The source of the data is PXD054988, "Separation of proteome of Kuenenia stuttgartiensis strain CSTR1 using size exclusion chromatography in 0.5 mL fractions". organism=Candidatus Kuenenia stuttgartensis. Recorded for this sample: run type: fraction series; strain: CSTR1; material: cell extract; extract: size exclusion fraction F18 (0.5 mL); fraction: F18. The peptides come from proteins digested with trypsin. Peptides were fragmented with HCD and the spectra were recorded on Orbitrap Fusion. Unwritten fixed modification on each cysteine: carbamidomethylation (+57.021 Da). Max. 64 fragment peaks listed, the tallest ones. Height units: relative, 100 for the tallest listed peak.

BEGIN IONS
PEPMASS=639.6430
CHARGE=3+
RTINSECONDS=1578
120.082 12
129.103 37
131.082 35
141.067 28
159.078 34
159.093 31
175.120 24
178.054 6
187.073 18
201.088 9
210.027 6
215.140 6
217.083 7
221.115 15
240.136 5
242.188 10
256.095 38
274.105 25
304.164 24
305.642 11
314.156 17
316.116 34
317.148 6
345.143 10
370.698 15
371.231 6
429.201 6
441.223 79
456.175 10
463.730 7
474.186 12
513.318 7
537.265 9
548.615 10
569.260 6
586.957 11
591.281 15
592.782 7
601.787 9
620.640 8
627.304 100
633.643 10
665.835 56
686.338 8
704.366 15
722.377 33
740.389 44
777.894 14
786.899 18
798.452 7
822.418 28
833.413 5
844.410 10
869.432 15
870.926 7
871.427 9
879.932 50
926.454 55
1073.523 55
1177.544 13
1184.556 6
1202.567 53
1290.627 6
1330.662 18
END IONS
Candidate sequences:
- GTDAEIKEFGELWHER, 99%
Mods: none; Formula: C85H125N23O28; Theoretical neutral mass: 1915.9064 Da; Error: +0.4 ppm; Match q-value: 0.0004; Order not fixed by the main ion series: none
Annotation: y1 175.120, y2 304.164, y3 441.223, y3²⁺ 221.115, y4 627.304, y4²⁺ 314.156, y5 740.389, y5²⁺ 370.698, y6 869.432, y7 926.454, y7²⁺ 463.730, y8 1073.523, y8²⁺ 537.265, y9 1202.567, y9²⁺ 601.787, y10 1330.662, y10²⁺ 665.835, y11²⁺ 722.377, y12²⁺ 786.899, y13²⁺ 822.418, y13³⁺ 548.615, y14²⁺ 879.932, y14³⁺ 586.957, y15³⁺ 620.640, b2 159.078, b3 274.105, b4 345.143, b5 474.186, b8 844.410, b11 1177.544, b12 1290.627, y4-NH3²⁺ 305.642, y9-H2O 1184.556, y9-H2O²⁺ 592.782, y12-H2O²⁺ 777.894, y14-H2O²⁺ 870.926, y14-NH3²⁺ 871.427, b2-H2O 141.067, b3-H2O 256.095, b5-H2O 456.175, b6-H2O 569.260, a2 131.082, a4 317.148, precursor-H2O³⁺ 633.643, internal DA 187.073, internal AE 201.088, internal TD 217.083, internal IK 242.188, internal DAE 316.116, internal EIK 371.231, internal DAEI 429.201, imm(F) 120.082, imm(W) 159.093